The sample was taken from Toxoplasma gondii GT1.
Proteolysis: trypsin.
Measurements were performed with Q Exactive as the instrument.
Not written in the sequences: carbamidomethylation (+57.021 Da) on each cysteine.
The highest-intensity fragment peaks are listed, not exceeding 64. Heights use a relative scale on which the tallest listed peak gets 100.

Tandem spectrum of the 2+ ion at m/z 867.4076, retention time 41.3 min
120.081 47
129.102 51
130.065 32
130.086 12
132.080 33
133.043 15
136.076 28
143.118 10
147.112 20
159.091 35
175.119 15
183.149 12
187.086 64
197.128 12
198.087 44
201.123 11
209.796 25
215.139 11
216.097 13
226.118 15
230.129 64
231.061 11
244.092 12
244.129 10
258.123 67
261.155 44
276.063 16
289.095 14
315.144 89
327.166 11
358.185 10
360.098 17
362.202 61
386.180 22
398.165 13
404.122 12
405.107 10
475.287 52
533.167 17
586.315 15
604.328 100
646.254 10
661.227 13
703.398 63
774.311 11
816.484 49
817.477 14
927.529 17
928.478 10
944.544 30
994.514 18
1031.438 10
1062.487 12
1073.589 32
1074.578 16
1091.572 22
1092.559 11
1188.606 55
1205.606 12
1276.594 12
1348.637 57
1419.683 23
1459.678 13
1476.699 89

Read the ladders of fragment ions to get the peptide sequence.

The precursor's neutral mass is 1732.801 Da, given m/z 867.4076 and charge 2+.

For the y series, read from the C-terminus and start from water plus a proton (19.018):
y1 147.112: +128.094 = K
y2 261.155: +114.043 = N
y3 362.202: +101.047 = T
y4 475.287: +113.085 = L/I
y5 604.328: +129.041 = E
y6 703.398: +99.070 = V
y7 816.484: +113.086 = L/I
y8 944.544: +128.060 = Q
y9 1073.589: +129.045 = E
y10 1188.606: +115.017 = D
y11 1348.637: +160.031 = C(+57.02)
y12 1419.683: +71.046 = A
y13 1476.699: +57.016 = G
From: last y ion; to: whole peptide (MH+); difference: 257.11 = a gap consistent with A + W, or E + Q

We read the b series from the N-terminus, starting from a proton (1.007):
b2 258.123: +257.116 = a gap consistent with A + W, or E + Q
b3 315.144: +57.021 = G
b4 386.180: +71.036 = A

Together the steps give <gap 257.116>GACDEQLVELTNK, with each open stretch written as its mass. Leu and Ile weigh the same, so both are written L.

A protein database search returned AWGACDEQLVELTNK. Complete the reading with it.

Gap 257.116 -> AW (257.116)
Calculated mass 1732.809 Da; observed 1732.801 Da.

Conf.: almost certain, 99%
Peak labels: {"129.102": "y1-H2O", "130.086": "y1-NH3", "133.043": "imm. C(cam)", "147.112": "y1", "159.091": "imm. W", "197.128": "internal LT-H2O", "198.087": "internal TN-H2O", "215.139": "internal LT", "216.097": "internal TN", "230.129": "a2", "244.129": "y2-NH3", "258.123": "b2", "261.155": "y2", "276.063": "internal CD", "289.095": "internal GAC", "315.144": "b3", "358.185": "a4", "362.202": "y3", "386.180": "b4", "404.122": "internal GACD", "405.107": "internal CDE", "475.287": "y4", "533.167": "internal CDEQ", "586.315": "y5-H2O", "604.328": "y5", "703.398": "y6", "816.484": "y7", "944.544": "y8", "1073.589": "y9", "1188.606": "y10", "1348.637": "y11", "1419.683": "y12", "1459.678": "y13-NH3", "1476.699": "y13"}